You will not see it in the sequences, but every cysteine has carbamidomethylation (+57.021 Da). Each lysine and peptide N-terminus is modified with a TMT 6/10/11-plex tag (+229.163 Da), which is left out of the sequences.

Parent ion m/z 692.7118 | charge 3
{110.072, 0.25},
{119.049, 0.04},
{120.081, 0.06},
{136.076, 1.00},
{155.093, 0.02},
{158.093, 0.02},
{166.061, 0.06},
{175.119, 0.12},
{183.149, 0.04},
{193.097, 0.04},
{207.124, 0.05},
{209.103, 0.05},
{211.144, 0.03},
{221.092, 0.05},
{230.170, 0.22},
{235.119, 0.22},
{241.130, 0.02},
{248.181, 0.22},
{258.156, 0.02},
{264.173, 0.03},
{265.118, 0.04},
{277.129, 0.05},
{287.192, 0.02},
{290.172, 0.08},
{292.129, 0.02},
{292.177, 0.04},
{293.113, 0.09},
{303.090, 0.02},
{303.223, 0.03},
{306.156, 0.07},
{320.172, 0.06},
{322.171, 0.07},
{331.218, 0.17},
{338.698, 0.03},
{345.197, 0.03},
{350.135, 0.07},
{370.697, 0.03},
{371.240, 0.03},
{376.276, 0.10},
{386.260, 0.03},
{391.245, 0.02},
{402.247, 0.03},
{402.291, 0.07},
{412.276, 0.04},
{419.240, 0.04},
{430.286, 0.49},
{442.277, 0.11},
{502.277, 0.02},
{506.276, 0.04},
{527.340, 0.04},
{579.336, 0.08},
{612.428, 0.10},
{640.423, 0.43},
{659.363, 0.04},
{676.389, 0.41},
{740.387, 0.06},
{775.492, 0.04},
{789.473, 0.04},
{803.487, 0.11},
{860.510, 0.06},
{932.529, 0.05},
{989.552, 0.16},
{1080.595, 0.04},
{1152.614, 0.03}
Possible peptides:
#1 TVPIYEGYALPHAIM(+15.99)R | very strong
Modified residues: oxidation on M15
Formula: C93[13C]4H151N22[15N]O25S
Bond coverage: 12 of 15
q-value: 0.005
From protein: Actin-1 (ACT1, Q8I4X0)
Position in protein: 163-178
Stretches of unproven order: A9-L10, A13-M15
What each peak is: 110.072 H immonium; 136.076 Y immonium; 158.093 y1-NH3; 175.119 y1; 183.149 internal-PI-CO; 193.097 internal-GY-CO; 207.124 internal-PH-CO; 209.103 internal-HA; 211.144 internal-PI; 221.092 internal-GY; 230.170 tag ion; 235.119 internal-PH; 258.156 y2-CH4SO; 265.118 internal-YE-CO; 290.172 y5-CH4SO^2; 292.129 internal-GYA; 293.113 internal-YE; 303.223 a1; 306.156 internal-PHA; 322.171 y5^2; 331.218 b1; 338.698 y6-CH4SO^2; 350.135 internal-YEG; 370.697 y6^2; 371.240 y3-CH4SO; 402.291 a2; 412.276 b2-H2O; 419.240 internal-ALPH; 430.286 b2; 442.277 y4-CH4SO; 506.276 y4; 527.340 b3; 579.336 y5-CH4SO; 612.428 a4; 640.423 b4; 676.389 y6-CH4SO; 740.387 y6; 775.492 a5; 789.473 y7-CH4SO; 803.487 b5; 860.510 y8-CH4SO; 932.529 b6; 989.552 b7; 1080.595 y10-CH4SO; 1152.614 b8

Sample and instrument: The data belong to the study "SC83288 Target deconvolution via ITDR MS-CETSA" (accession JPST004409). Species of origin: Plasmodium falciparum. Target deconvolution of the antimalarial compound SC83288 in live Plasmodium falciparum using isothermal dose-response mass spectrometry cellular thermal shift assay (ITDR-MS-CETSA). Cells were treated with a 10-point drug concentration range plus DMSO, heated at one of four temperatures (37, 50, 55, 60 °C), and the dose series was multiplexed by TMT labelling and split into 20 high-pH fractions per temperature. The sample: run type: fraction series; material: live cells; treatment: SC83288 dose series and vehicle (DMSO); thermal challenge temperature: 37 °C; TMT channels: 10-point SC83288 concentration range and DMSO; fraction: 8. The sample was digested using trypsin. The measurements used Q Exactive as the mass spectrometer and HCD for fragmentation.